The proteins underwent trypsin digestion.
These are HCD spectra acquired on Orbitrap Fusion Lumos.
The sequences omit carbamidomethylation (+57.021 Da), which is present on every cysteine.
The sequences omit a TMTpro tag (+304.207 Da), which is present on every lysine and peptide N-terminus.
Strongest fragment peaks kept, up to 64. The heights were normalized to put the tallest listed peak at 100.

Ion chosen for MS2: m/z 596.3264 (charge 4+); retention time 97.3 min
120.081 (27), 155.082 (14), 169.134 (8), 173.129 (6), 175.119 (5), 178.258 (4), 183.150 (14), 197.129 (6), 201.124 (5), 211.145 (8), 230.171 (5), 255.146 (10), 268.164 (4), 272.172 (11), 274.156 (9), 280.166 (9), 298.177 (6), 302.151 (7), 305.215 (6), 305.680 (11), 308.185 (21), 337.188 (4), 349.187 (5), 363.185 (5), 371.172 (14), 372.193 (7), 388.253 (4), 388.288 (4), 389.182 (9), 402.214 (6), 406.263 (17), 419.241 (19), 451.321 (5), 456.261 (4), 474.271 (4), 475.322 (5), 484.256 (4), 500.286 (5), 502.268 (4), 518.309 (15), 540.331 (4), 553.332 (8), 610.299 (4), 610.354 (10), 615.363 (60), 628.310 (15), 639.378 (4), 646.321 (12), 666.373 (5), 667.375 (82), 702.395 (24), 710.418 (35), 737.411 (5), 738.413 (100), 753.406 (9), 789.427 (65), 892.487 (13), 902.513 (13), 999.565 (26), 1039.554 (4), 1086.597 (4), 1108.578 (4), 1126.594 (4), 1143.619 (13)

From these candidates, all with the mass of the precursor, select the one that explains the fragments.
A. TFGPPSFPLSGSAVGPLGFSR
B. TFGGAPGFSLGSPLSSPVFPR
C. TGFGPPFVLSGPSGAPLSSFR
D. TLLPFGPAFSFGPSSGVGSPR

Answer: B
Matching the b and y ions to the spectrum gives 4 for A, 21 for B, 4 for C and 3 for D.

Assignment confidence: 0.99
Assignments: {"120.081": "Imm-F", "155.082": "internal PG", "169.134": "internal PV-CO", "173.129": "internal SL-CO", "175.119": "y1", "183.150": "internal PL-CO", "197.129": "internal PV", "201.124": "internal SL", "211.145": "internal PL", "255.146": "y2-NH3", "272.172": "y2", "280.166": "internal SPL-H2O", "298.177": "internal SPL", "302.151": "internal PGF", "305.215": "tag ion", "308.185": "y5 2+", "389.182": "internal PGFS", "402.214": "y3-NH3", "406.263": "b1", "419.241": "y3", "500.286": "y9 2+", "502.268": "internal PGFSL", "518.309": "y4", "553.332": "b2", "610.354": "b3", "615.363": "y5", "639.378": "a4", "667.375": "b4", "702.395": "y6", "710.418": "a5", "738.413": "b5", "789.427": "y7", "892.487": "b7", "902.513": "y8", "999.565": "y9", "1039.554": "b8", "1086.597": "y10", "1108.578": "b9-H2O", "1126.594": "b9", "1143.619": "y11"}